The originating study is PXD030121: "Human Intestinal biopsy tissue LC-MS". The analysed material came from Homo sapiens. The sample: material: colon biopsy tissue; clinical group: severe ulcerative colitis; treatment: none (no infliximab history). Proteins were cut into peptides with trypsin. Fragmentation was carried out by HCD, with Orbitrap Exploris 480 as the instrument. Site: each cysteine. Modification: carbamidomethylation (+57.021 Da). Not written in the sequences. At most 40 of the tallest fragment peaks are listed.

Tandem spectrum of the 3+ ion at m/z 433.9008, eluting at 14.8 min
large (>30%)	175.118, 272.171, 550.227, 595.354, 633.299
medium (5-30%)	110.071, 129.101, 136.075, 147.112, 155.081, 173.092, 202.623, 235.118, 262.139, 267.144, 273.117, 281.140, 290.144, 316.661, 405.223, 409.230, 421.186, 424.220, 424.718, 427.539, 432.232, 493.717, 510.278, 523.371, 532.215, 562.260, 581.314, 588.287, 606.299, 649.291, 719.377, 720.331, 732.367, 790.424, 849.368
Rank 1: HPGLSNLATPHR
Posterior probability: 99%
Calculated mass: 1298.6844 Da
Intensity explained: 22%
Bond coverage: 7 of 11
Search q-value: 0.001
From protein: KICSTOR complex protein SZT2 (SZT2, Q5T011)
Residues: 1676-1687
Residues whose order the peaks leave open: H1-P2, G3-L4, S5-N6, P10-H11
Peaks accounted for: 175.118 is y1, 110.071 is imm(H), 510.278 is y4, 409.230 is y3, 606.299 is b6, 581.314 is y5, 719.377 is b7, 405.223 is b4, 235.118 is b2, 588.287 is b6-H2O, 790.424 is b8